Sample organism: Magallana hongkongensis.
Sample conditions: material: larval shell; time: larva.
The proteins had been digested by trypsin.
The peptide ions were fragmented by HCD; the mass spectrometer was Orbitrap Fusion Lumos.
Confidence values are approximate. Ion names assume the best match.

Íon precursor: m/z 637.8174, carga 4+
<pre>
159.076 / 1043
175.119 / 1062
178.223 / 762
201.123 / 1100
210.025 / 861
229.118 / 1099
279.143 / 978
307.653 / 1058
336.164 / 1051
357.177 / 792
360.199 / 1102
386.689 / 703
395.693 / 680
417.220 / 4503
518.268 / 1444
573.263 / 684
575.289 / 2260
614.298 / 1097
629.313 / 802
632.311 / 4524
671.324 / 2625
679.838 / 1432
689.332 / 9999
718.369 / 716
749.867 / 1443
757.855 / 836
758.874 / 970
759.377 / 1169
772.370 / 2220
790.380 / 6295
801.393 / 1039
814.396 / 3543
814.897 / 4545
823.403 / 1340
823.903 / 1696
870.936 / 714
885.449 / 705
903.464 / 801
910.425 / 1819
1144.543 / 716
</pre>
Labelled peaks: int(TG) at 159.076; y1 at 175.119; a2 at 201.123; b2 at 229.118; y6-H2O++ at 279.143; y7-H2O++ at 307.653; y8-H2O++ at 336.164; b3 at 357.177; y3 at 360.199; y9-H2O++ at 386.689; y9++ at 395.693; y4 at 417.220; y5 at 518.268; y6 at 575.289; y7-H2O at 614.298; b11++ at 629.313; y7 at 632.311; y8-H2O at 671.324; b12++ at 679.838; y8 at 689.332; y9-H2O at 772.370; y9 at 790.380; b14-H2O++ at 814.396; b14-H2O++ M+1 at 814.897; b14++ at 823.403; b14++ M+1 at 823.903; b15-H2O++ at 870.936; y10-H2O at 885.449; y10 at 903.464; b8 at 910.425; b10 at 1144.543
Likeliest peptide: LDQQ(+0.98)SSLHPHLTWTLTGGGTGGQR
Posterior probability: 0.85
Next best: LDQ(+0.98)QSSLHPHLTWTLTGGGTGGQR (0.10)
Positional isomers that this scan does not fully resolve.
Calculated monoisotopic mass: 2547.2466 Da | Mass error: -2.4 ppm | Share of listed intensity explained: 88% | Bonds covered: 15 of 23 | Observed mass: 2547.240 Da